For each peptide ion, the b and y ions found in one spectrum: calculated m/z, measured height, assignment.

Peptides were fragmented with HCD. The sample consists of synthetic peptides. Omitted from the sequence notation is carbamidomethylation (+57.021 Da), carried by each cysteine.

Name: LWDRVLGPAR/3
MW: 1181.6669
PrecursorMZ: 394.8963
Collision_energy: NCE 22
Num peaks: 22
172.108 2 y3^2
175.119 1 y1
200.619 1 y4^2
246.156 1 y2
257.161 1 y5^2
286.153 1 b4^2
300.171 5 b2
335.687 3 b5^2
343.209 4 y3
384.746 6 y7^2
392.229 1 b6^2
400.230 15 y4
415.198 1 b3
420.740 1 b7^2
442.259 70 y8^2
513.314 4 y5
535.299 100 y9^2
571.299 1 b4
612.383 1 y6
670.367 5 b5
783.451 1 b6
840.473 1 b7

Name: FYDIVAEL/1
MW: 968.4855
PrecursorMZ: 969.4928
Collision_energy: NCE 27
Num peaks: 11
261.145 4 y2
311.139 10 b2
332.182 4 y3
426.166 100 b3
431.250 8 y4
539.250 54 b4
544.334 2 y5
638.318 34 b5
659.361 1 y6
709.356 24 b6
838.398 17 b7

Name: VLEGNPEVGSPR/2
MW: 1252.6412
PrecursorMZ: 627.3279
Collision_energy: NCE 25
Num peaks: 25
175.119 1 y1
213.160 42 b2
272.172 9 y2
342.202 11 b3
359.204 5 y3
371.198 11 y7^2
399.224 4 b4
416.225 29 y4
428.220 3 y8^2
456.730 1 y9^2
513.267 21 b5
515.294 10 y5
521.252 14 y10^2
577.794 16 y11^2
610.320 1 b6
644.336 4 y6
739.362 2 b7
741.389 100 y7
838.430 4 b8
855.432 10 y8
895.452 1 b9
912.453 35 y9
982.484 2 b10
1041.496 48 y10
1154.580 2 y11

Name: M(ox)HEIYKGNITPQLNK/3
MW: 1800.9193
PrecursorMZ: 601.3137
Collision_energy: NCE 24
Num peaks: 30
147.113 12 y1
261.156 18 y2
285.102 48 b2
300.179 2 y5^2
350.703 2 y6^2
374.240 3 y3
409.697 2 b6^2
414.144 19 b3
438.208 7 b7^2
495.229 20 b8^2
527.228 19 b4
551.771 29 b9^2
556.825 7 y10^2
599.351 93 y5
602.295 100 b10^2
638.356 25 y11^2
690.292 24 b5
694.898 35 y12^2
700.399 62 y6
714.851 24 b12^2
759.420 98 y13^2
771.393 22 b13^2
813.483 16 y7
818.387 4 b6
827.949 20 y14^2
875.408 3 b7
927.526 8 y8
984.547 18 y9
1102.535 3 b9
1203.583 8 b10

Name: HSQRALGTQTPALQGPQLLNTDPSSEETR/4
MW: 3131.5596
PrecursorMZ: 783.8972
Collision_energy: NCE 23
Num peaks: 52
175.119 3 y1
225.098 7 b2
276.167 6 y2
347.193 3 b6^2
403.188 48 y7^2
405.209 4 y3
426.228 2 b8^2
460.701 5 y8^2
490.257 17 b9^2
497.267 2 b14^3
511.225 3 y9^2
516.274 6 b15^3
534.252 4 y4
540.781 62 b10^2
548.625 5 b16^3
568.247 5 y10^2
580.295 3 b5
589.307 2 b11^2
591.311 37 b17^3
621.284 6 y5
624.826 25 b12^2
629.006 79 b18^3
666.701 11 b19^3
681.368 35 b13^2
693.379 6 b6
704.715 6 b20^3
708.316 8 y6
738.398 23 b21^3
745.397 68 b14^2
750.401 2 b7
773.908 53 b15^2
776.740 6 b22^3
793.886 7 y14^2
805.369 100 y7
822.397 9 y15^2
851.448 2 b8
886.464 69 b17^2
920.396 31 y8
943.006 47 b18^2
979.507 4 b9
999.548 22 b19^2
1021.443 25 y9
1027.013 6 y19^2
1056.569 7 b20^2
1077.537 1 y20^2
1080.554 15 b10
1107.093 2 b21^2
1135.486 48 y10
1164.606 11 b22^2
1248.570 16 y11
1361.654 4 y12
1489.787 1 b14